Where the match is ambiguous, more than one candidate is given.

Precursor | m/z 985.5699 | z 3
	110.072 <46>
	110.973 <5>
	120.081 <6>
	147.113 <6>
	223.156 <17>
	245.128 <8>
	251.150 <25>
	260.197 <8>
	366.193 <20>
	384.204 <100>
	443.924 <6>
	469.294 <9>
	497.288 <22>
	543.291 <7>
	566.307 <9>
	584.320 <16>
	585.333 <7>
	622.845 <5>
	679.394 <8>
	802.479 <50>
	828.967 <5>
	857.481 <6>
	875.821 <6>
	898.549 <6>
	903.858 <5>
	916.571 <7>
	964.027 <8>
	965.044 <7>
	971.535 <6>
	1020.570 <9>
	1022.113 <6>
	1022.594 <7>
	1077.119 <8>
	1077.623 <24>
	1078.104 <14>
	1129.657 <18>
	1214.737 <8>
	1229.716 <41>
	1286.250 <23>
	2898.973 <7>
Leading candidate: VFHLSLSQSVVLRHHWILPFVQALK
Conf.: 90%
Next best: nothing close
Modifications: none | Mass error: +2.4 ppm | Backbone bonds with an ion: 11 of 24 | Source protein: U6 snRNA phosphodiesterase 1 (USB1, Q9BQ65) | Order not fixed by the main ion series: V1-H3, S7-Q8, S9-H15, P19-A23
Peak identities:
	110.072 <46> Imm-H
	110.973 <5> n/a
	120.081 <6> Imm-F
	147.113 <6> y1
	223.156 <17> int. HL-CO
	245.128 <8> int. PF
	251.150 <25> int. HL
	260.197 <8> y2
	366.193 <20> b3-H2O
	384.204 <100> b3
	443.924 <6> n/a
	469.294 <9> a4
	497.288 <22> b4
	543.291 <7> int. PFVQA
	566.307 <9> b5-H2O
	584.320 <16> b5
	585.333 <7> n/a
	622.845 <5> n/a
	679.394 <8> b6-H2O
	802.479 <50> y7
	828.967 <5> n/a
	857.481 <6> n/a
	875.821 <6> n/a
	898.549 <6> y8-NH3
	903.858 <5> n/a
	916.571 <7> n/a
	964.027 <8> b16^2+
	965.044 <7> n/a
	971.535 <6> n/a
	1020.570 <9> b17^2+
	1022.113 <6> y17^2+
	1022.594 <7> n/a
	1077.119 <8> b18^2+
	1077.623 <24> y18-NH3^2+
	1078.104 <14> n/a
	1129.657 <18> y19^2+
	1214.737 <8> y10
	1229.716 <41> y21^2+
	1286.250 <23> y22^2+
	2898.973 <7> n/a

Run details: The sample material stems from Homo sapiens. The proteins were cleaved with trypsin. The method of fragmentation was HCD.